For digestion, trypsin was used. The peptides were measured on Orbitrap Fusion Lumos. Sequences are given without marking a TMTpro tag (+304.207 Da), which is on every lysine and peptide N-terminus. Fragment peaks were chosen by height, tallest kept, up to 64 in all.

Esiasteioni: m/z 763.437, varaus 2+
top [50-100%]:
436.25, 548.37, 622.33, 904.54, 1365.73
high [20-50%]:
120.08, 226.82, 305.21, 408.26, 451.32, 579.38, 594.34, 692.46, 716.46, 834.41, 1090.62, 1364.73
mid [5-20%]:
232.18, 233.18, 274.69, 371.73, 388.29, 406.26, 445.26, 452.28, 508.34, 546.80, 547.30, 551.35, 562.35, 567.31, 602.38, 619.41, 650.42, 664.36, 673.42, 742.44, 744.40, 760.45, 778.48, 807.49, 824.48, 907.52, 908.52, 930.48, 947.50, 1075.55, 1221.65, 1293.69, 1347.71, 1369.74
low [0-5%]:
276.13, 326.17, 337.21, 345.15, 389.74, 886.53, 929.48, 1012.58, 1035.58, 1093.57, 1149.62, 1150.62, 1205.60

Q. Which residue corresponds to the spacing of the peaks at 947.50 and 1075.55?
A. Difference 128.05, in line with glutamine (Q) (residue mass 128.06).

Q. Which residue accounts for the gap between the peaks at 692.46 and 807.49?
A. The match is aspartate (D): gap 115.03, residue mass 115.03.

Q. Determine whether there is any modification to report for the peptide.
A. Modifications to report: none.

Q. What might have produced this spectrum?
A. {"MWPDLQK": "confident, 99%"}

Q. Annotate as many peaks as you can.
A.
305.21: tag ion
326.17: internal PDL
408.26: a1
436.25: b1
451.32: y1
562.35: y2-NH3
579.38: y2
594.34: a2
622.33: b2
692.46: y3
807.49: y4
834.41: b4
886.53: y5-H2O
904.54: y5
929.48: b5-H2O
947.50: b5
1075.55: b6
1090.62: y6
Probable second peptide in the scan: FVVQYATDSM(+15.99)TSQGK [z=3] - y2 508.34, b2 551.35, b3 650.42, b4 778.48, y5 824.48, b6 1012.58